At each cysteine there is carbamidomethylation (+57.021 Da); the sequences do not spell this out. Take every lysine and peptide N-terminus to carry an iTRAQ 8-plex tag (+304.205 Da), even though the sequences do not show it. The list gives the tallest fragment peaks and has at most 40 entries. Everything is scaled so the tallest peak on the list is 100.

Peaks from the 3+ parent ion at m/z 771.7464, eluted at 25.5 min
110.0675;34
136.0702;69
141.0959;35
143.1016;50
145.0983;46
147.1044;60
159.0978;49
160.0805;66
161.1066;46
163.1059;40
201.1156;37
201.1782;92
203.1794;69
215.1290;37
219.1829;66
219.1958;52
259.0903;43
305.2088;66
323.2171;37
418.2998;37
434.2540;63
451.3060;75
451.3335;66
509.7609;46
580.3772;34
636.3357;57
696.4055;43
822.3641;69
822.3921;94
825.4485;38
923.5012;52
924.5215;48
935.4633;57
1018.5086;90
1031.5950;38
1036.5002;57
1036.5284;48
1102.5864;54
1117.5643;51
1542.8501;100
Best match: ESDADITVAALPMDEK
Posterior probability: 90%
Mods: only the fixed ones | Molecular formula: C85[13C]14H165N23[15N]2O35S | Precursor error: +6.2 ppm | Share of listed intensity explained: 19% | Backbone bonds with an ion: 4 of 15
Fragment matches:
b5: 822.3921
b7-18: 1018.5086
b1: 434.2540
b7: 1036.5002
b6: 935.4633
b8-18: 1117.5643

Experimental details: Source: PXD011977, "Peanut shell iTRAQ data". Sample from Arachis hypogaea. Experimental condition: run type: fraction series; material: shell; extract: high-pH reversed-phase peptide fraction; itraq channels: mixed treatment conditions. The peptides come from proteins digested with trypsin. Acquisition instrument: TripleTOF 5600.